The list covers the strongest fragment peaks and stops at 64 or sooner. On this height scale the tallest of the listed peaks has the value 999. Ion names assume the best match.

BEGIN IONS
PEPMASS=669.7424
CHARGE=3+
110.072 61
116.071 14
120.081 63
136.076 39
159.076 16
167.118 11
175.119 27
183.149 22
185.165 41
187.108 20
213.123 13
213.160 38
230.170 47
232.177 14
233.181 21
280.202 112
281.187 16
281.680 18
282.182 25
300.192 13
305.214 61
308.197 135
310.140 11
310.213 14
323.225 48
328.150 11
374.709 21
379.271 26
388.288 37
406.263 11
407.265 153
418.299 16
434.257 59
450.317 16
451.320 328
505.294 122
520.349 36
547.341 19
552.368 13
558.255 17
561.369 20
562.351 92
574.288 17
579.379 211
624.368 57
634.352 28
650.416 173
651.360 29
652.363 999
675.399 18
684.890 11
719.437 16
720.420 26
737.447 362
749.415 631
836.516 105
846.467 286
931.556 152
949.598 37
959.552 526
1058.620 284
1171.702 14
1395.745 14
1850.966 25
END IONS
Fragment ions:
mz,ion
451.320,y1 +K(+304.21)
579.379,y2 +Q
650.416,y3 +A
737.447,y4 +S
836.516,y5 +V
949.598,y6 +L
434.257,b1 +(+304.21)-E
505.294,b2 +A
652.363,b3 +F
749.415,b4 +P
846.467,b5 +P
959.552,b6 +I
1058.620,b7 +V
1171.702,b8 +L
561.369,y2-H2O
562.351,y2-NH3
281.680,y2-NH3 2+
719.437,y4-H2O
720.420,y4-NH3
634.352,b3-H2O
406.263,a1
624.368,a3
931.556,a6
159.076,int. SA
185.165,int. IV-CO
187.108,int. VS
213.160,int. IV
282.182,int. LVS-H2O
300.192,int. LVS
308.197,int. PPI
310.213,int. PIV
407.265,int. PPIV
520.349,int. PPIVL
120.081,Imm-F
305.214,cleaved tag
Possible peptides:
1. (+304.21)-EAFPPIVLVSAQK(+304.21), high, 99%
Precursor error: -0.4 ppm; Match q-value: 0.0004; From protein: NADH dehydrogenase [ubiquinone] 1 alpha subcomplex subunit 7 (NDUFA7, A0A9F2RB79); Position in protein: 62-74; Taxon: Python bivittatus; Observed mass: 2006.205 Da

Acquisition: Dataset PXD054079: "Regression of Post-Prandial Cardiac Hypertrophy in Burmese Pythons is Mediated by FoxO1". The sample under study is from Python bivittatus. The proteins were cleaved with trypsin. What were the spectra measured on? Q Exactive HF-X. Fragment m/z values are singly charged equivalents where a charge could be assigned, and as recorded otherwise.